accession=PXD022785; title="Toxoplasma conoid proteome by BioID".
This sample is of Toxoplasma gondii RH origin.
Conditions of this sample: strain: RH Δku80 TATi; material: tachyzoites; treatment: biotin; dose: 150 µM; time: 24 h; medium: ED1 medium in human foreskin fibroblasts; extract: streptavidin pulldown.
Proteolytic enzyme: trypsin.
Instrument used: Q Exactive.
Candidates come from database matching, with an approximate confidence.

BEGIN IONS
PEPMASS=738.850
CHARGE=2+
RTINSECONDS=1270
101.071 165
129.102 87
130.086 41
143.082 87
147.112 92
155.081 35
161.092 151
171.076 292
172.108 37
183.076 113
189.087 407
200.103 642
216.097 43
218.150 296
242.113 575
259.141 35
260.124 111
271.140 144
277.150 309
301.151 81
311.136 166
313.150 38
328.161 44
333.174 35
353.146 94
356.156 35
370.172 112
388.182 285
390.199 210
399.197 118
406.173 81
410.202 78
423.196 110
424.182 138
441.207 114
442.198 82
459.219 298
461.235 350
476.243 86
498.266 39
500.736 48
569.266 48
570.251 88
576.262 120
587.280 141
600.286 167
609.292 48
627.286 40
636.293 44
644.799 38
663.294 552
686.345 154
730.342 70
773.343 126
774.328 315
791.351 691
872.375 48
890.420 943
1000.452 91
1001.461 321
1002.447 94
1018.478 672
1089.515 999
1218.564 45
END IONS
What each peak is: imm(Q) (101.071); y1-H2O (129.102); y1-NH3 (130.086); y1 (147.112); a2 (161.092); b2-H2O (171.076); int AQ-CO (172.108); b2 (189.087); int AQ (200.103); int QS (216.097); y2 (218.150); b3-H2O (242.113); b3 (260.124); int AQA (271.140); int TAQ (301.151); int QAQ (328.161); y3 (333.174); b4-H2O (370.172); b4 (388.182); y4 (390.199); int AQAQ (399.197); b5-H2O (441.207); b5 (459.219); y5 (461.235); y10-H2O++ (500.736); b6-H2O (569.266); b6-NH3 (570.251); y6 (576.262); b6 (587.280); y12-H2O++ (600.286); y12++ (609.292); y13-NH3++ (636.293); y7 (663.294); b7 (686.345); p-NH3++ (730.342); y8-H2O (773.343); y8-NH3 (774.328); y8 (791.351); y9 (890.420); y10-NH3 (1001.461); y10 (1018.478); y11 (1089.515)
Peptide: STAQAQVQSDAGDAK
Certainty: 0.99
PTMs: none
Calculated mass: 1475.6852 Da
Explained intensity: 85%
Bond coverage: 13 of 14
Specificity: one end was not made by the enzyme
Order not fixed by the main ion series: S1-T2